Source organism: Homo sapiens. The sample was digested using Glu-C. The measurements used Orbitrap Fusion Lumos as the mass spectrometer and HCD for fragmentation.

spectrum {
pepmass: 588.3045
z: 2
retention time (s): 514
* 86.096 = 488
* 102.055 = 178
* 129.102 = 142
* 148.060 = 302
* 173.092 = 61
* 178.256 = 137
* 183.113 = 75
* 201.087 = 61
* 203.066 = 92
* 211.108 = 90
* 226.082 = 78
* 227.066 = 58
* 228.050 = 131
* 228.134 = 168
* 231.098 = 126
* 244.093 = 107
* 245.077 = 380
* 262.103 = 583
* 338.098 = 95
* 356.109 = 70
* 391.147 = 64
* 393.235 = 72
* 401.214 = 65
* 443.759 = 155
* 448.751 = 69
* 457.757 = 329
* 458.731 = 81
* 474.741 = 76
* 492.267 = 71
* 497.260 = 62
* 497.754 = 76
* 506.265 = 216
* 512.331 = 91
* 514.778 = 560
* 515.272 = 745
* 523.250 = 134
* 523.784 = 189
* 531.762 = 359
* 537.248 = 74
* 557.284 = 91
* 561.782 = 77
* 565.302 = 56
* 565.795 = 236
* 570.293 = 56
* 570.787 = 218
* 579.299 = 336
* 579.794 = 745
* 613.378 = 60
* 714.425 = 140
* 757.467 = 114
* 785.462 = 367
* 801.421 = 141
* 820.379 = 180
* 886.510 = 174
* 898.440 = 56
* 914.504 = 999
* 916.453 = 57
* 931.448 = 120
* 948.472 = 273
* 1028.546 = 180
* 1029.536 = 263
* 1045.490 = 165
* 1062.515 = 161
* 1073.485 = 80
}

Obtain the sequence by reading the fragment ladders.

Precursor record: m/z 588.3045 | charge 2+ | neutral mass 1174.594 Da.

y ladder, starting at 19.018 for water plus a proton, read from the C-terminus:
y1 148.060: +129.042 = E
y2 262.103: +114.043 = N
y3 391.147: +129.044 = E
y 820.379: +429.232 = a gap of unknown composition
y 948.472: +128.093 = K
y 1062.515: +114.043 = N
What is left from the last y ion to MH+: 113.09 = L/I

Reading from the N-terminal end, the b series starts at a proton (1.007):
b2 228.134: +227.127 = a gap that could be A + R, or L/I + N, or Q + V
b4 512.331: +284.197 = a gap that could be K + R
b5 613.378: +101.047 = T
b6 714.425: +101.047 = T
b7 785.462: +71.037 = A
b8 914.504: +129.042 = E
b9 1028.546: +114.042 = N
From the final b ion to the full peptide (MH+, water subtracted): 129.05 = E

Given the precursor mass, the b ion at 512.331 and the y ion at 820.379 break bonds that are 156.10 apart: R

The peptide matched here is INKRTTAENE; its mass is calculated as 1174.594 Da. Telling L from I takes more than these masses.

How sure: confident
Ion assignments: {"y1": 148.060, "y2": 262.103, "y3": 391.147, "y7": 820.379, "y8": 948.472, "y8++": 474.741, "y9": 1062.515, "y9++": 531.762, "b2": 228.134, "b4": 512.331, "b5": 613.378, "b6": 714.425, "b7": 785.462, "b7++": 393.235, "b8": 914.504, "b8++": 457.757, "b9": 1028.546, "b9++": 514.778, "y2-H2O": 244.093, "y2-NH3": 245.077, "y8-NH3": 931.448, "y9-NH3": 1045.490, "y9-NH3++": 523.250, "b2-NH3": 211.108, "b8-H2O++": 448.751, "b9-NH3++": 506.265, "a7": 757.467, "a8": 886.510, "precursor-H2O++": 579.299, "precursor-NH3++": 579.794, "internal TA": 173.092, "internal AE": 201.087, "immonium L/I": 86.096, "immonium E": 102.055}